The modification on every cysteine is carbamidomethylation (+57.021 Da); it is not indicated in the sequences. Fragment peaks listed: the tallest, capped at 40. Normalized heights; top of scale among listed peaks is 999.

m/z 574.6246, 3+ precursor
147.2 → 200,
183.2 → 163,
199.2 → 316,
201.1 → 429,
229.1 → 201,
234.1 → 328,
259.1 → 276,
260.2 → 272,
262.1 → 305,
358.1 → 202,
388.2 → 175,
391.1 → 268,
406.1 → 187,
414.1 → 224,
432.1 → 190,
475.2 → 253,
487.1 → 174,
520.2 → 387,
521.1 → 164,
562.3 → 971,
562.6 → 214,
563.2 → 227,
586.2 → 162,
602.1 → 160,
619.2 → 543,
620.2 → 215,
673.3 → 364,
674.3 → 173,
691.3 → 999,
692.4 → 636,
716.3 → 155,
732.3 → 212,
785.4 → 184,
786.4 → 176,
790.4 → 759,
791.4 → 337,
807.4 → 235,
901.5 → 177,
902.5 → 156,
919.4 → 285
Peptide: NFEEVLAEVESSQLK
Reliability: high, 99%
Error: +0.0 ppm; Explained intensity: 63%; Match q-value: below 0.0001; Source protein: Uncharacterized protein (Tery_3152, Q10ZP2); Location: 73-87
Peak labels: [(147.2, "y1"), (234.1, "a2"), (260.2, "y2"), (262.1, "b2"), (388.2, "y3"), (391.1, "b3"), (475.2, "y4"), (520.2, "b4"), (521.1, "b4 iso1"), (562.3, "y5"), (602.1, "y11^2"), (619.2, "b5"), (620.2, "b5 iso1"), (673.3, "y6-H2O"), (691.3, "y6"), (732.3, "b6"), (785.4, "b7-H2O"), (790.4, "y7"), (791.4, "y7 iso1"), (901.5, "y8-H2O"), (919.4, "y8")]

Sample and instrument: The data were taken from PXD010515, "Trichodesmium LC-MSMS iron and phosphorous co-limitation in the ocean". The origin of the sample is Trichodesmium erythraeum IMS101. Recorded for this sample: strain: IMS101. The proteins underwent trypsin digestion. The mass spectrometer was Orbitrap Fusion. Expect fragment mass errors of up to 0.5 m/z.